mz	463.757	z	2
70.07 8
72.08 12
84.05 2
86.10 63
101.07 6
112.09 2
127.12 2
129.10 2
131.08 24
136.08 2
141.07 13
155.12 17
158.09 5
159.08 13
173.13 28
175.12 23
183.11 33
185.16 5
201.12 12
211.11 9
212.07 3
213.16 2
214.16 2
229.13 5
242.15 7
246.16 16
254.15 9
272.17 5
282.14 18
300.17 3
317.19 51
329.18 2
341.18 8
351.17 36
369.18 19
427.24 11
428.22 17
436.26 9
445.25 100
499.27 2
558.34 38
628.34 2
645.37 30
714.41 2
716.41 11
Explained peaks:
- y1, 175.12
- y2, 246.16
- y3, 317.19
- y4, 445.25
- y5, 558.34
- y6, 645.37
- y7, 716.41
- b2, 211.11
- b3, 282.14
- b4, 369.18
- y1-NH3, 158.09
- y2-NH3, 229.13
- y3-NH3, 300.17
- y4-H2O, 427.24
- y4-NH3, 428.22
- y6-NH3, 628.34
- b4-H2O, 351.17
- a1, 84.05
- a2, 183.11
- a3, 254.15
- a4, 341.18
- int. AS-CO, 131.08
- int. AS-H2O, 141.07
- int. AS, 159.08
- int. SI-CO, 173.13
- int. SI, 201.12
- int. IQ-CO, 214.16
- int. IQ, 242.15
- int. SIQ, 329.18
- Imm-V, 72.08
- Imm-L/I, 86.10
- Imm-Q, 101.07
- Imm-R-NH3, 112.09
Suggested sequence: [Gln->pyro-Glu]-QVASIQAAR
Estimated probability: 99%
Modifications: cyclisation to pyroglutamate on the N-terminus
Formula: C39H67N13O13
Calculated mass: 925.4981 Da
Matched intensity: 92%
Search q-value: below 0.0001
Measured neutral mass: 925.499 Da
Residues the ladder does not order: Q1-V2

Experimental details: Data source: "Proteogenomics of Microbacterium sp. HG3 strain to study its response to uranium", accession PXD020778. The origin of the sample is Microbacterium sp. Conditions of this sample: strain: HG3. Peptides were produced with trypsin as the protease. Acquired on Q Exactive HF.